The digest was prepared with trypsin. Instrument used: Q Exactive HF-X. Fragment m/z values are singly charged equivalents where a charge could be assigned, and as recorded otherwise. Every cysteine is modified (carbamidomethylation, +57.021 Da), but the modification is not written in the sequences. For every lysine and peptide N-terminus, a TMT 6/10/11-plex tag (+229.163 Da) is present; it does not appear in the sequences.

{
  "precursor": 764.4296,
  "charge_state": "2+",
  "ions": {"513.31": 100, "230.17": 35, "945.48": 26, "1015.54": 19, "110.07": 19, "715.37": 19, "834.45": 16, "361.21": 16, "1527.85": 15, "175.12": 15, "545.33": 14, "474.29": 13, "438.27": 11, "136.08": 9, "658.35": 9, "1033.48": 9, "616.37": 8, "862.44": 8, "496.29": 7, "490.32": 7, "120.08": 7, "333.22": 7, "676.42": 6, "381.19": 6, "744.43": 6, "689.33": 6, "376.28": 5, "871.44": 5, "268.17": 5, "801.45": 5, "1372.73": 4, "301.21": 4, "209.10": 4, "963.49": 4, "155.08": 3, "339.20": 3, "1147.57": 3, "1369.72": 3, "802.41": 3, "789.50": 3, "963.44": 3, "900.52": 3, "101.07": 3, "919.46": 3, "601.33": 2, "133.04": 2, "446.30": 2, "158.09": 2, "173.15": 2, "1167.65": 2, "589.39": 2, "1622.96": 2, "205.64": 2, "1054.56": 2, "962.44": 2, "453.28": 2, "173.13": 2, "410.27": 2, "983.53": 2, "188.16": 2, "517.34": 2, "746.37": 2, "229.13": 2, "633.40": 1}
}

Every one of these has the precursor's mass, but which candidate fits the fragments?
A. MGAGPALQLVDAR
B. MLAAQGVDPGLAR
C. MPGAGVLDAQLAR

It is B, MLAAQGVDPGLAR. b and y ions with a match: 3 for A, 13 for B and 3 for C.

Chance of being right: 0.99
Assigned peaks: 175.12 = y1, 513.31 = y5, 983.53 = y10, 1054.56 = y11, 1167.65 = y12, 361.21 = b1, 474.29 = b2, 545.33 = b3, 616.37 = b4, 744.43 = b5, 801.45 = b6, 900.52 = b7, 1015.54 = b8, 158.09 = y1-NH3, 229.13 = y2-NH3, 496.29 = y5-NH3, 333.22 = a1, 446.30 = a2, 517.34 = a3, 1527.85 = p, 155.08 = PG internal, 268.17 = PGL internal, 339.20 = PGLA internal, 101.07 = imm Q, 230.17 = intact tag